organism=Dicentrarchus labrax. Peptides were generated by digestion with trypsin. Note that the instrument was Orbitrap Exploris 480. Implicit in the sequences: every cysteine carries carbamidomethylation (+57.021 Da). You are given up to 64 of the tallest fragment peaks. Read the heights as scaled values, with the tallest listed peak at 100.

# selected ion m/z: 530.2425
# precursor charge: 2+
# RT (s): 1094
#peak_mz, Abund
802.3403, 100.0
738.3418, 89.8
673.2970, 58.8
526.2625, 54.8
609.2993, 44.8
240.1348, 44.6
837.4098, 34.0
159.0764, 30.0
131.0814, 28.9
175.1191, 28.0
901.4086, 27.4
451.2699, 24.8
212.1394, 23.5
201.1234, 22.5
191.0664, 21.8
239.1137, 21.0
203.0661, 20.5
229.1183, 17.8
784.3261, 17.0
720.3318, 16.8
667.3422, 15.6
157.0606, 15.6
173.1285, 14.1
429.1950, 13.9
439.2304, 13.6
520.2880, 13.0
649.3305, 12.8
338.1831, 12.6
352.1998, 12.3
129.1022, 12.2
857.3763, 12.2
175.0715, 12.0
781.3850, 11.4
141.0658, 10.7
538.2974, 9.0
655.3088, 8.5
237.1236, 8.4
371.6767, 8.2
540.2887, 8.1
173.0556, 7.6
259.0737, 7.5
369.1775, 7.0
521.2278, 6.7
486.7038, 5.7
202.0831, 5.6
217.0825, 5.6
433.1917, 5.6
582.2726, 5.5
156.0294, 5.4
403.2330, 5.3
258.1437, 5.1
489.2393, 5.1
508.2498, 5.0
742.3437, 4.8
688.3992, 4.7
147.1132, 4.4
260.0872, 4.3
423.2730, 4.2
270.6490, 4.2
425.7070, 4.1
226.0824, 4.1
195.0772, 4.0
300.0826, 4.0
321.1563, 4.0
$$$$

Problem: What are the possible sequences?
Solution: GTVEM(ox)STYR
Est. probability: 0.99

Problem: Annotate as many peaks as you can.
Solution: 131.08 = a(2)+ | 141.07 = b(2)-H2O+ | 159.08 = b(2)+ | 173.13 = int. TV-CO | 175.12 = y(1)+ | 201.12 = int. TV | 229.12 = int. VE | 240.13 = b(3)-H2O+ | 258.14 = b(3)+ | 321.16 = y(2)-NH3+ | 338.18 = y(2)+ | 369.18 = b(4)-H2O+ | 439.23 = y(3)+ | 508.25 = y(4)-H2O+ | 526.26 = y(4)+ | 609.30 = y(5)-CH4SO+ | 673.30 = y(5)+ | 738.34 = y(6)-CH4SO+ | 784.33 = y(6)-H2O+ | 802.34 = y(6)+ | 837.41 = y(7)-CH4SO+ | 901.41 = y(7)+

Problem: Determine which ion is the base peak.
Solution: m/z: 802.3403 | Ion: y(6)+ | Description: the last 6 residues (EMSTYR), charge 1+

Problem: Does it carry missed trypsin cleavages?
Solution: No missed cleavages.

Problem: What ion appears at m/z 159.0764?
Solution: The peak at m/z 159.0764 belongs to b(2)+, i.e. the first 2 residues (GT), charge 1+.

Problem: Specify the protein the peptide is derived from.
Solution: Complement component C9 (A0A8C4F532), residues 351 to 359.